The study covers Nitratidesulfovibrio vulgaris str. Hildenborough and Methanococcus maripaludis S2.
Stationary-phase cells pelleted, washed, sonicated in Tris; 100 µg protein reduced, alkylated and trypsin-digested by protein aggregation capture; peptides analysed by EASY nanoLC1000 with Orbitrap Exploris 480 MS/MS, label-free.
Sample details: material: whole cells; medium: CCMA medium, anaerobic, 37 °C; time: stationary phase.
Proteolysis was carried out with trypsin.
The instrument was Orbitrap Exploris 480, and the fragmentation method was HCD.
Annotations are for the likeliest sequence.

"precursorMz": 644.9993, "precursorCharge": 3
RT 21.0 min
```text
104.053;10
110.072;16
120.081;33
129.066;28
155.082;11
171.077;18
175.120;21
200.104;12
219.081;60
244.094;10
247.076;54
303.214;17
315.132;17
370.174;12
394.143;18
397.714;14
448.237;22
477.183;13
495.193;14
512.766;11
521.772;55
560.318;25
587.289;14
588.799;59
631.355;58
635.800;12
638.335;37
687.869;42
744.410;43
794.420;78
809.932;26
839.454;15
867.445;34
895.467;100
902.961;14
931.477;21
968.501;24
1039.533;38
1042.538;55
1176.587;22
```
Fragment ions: 175.120 y1 +R, 839.454 y7, 968.501 y8 +E, 1039.533 y9 +A, 1176.587 y10 +H, 588.799 y10++, 638.335 y11++ +V, 687.869 y12++ +V, 744.410 y13++ +L, 809.932 y14++ +M, 867.445 y15++ +D, 902.961 y16++ +A, 931.477 y17++ +G, 129.066 b2 +AG, 200.104 b3 +A, 315.132 b4 +D, 244.094 GAD internal, 104.053 immonium M, 110.072 immonium H
Hits:
  AGADMLVVHAEATNHLQR, secure
Mods: none
Error: +6.5 ppm
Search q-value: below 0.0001
Protein: Ribulose-phosphate 3-epimerase (rpe, Q728S2)
Taxon: Nitratidesulfovibrio vulgaris
Observed mass: 1931.976 Da
Stretches of unproven order: A12-Q17
Likely also present: DMFTYAQEKR (2+), giving 247.076 b2, 303.214 y2, 394.143 b3, 495.193 b4, 560.318 y4, 631.355 y5, 794.420 y6, 895.467 y7, 1042.538 y8